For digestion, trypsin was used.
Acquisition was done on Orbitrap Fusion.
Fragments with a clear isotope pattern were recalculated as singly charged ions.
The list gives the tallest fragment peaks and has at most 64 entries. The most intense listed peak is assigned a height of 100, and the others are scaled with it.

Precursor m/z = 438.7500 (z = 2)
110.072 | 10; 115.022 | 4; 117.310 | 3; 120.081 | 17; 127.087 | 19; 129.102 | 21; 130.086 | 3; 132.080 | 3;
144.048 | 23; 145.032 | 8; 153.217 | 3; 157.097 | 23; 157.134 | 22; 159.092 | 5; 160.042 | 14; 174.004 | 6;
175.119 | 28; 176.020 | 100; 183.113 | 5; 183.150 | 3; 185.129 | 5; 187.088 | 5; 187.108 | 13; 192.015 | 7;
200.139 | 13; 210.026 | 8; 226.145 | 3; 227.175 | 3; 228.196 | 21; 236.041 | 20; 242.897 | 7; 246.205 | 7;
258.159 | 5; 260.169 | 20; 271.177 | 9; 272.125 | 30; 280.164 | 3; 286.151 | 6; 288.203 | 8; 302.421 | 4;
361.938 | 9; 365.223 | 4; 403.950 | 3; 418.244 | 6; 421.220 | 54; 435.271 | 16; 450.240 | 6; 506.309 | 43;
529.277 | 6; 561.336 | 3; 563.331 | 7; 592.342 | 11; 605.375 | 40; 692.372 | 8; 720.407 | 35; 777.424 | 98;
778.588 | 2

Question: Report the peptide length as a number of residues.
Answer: Peptide length = 8 residues.

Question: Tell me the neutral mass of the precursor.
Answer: The expression (m/z − 1.00728) × 2 evaluates to 875.485 Da.

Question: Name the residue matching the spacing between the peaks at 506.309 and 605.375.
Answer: With a residue mass of 99.068, valine (V) matches the gap of 99.066.

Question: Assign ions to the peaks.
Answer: {"imm. F": 120.081, "a2": 129.102, "b2": 157.097, "y1": 175.119, "y2-NH3": 271.177, "b3": 272.125, "y2": 288.203, "y3-NH3": 418.244, "y3": 435.271, "y4": 506.309, "y5": 605.375, "y6": 720.407, "y7": 777.424}

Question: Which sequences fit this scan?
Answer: VGDVAFLR
Reliability: very high

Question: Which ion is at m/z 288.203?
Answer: m/z 288.203 = y2; the last 2 residues (LR), charge 1+.

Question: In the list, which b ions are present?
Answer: b2 and b3.

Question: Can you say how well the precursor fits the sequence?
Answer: Using the theoretical m/z of 438.7505, one obtains an error of -1.2 ppm.

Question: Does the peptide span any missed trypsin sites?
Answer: No missed cleavages.